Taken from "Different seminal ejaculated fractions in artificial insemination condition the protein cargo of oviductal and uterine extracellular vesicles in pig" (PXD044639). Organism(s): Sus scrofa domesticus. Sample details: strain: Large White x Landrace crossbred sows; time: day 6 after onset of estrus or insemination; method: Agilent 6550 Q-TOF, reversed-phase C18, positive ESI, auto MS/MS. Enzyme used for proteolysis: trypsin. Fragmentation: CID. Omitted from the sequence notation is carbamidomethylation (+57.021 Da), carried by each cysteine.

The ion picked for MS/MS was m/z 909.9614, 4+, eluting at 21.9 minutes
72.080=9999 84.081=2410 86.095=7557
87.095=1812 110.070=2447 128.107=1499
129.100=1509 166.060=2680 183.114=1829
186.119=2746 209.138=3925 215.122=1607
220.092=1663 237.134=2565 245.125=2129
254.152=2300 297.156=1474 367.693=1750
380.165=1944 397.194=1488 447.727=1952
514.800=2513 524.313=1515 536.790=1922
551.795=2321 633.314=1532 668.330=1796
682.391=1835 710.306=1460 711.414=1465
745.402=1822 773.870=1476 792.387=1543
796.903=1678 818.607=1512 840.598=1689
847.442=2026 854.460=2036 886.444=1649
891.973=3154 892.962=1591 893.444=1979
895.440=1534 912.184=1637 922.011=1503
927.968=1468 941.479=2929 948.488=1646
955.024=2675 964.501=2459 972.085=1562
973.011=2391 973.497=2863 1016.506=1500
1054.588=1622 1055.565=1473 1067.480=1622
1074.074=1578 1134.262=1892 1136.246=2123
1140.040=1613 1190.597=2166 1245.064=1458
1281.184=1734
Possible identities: no confident match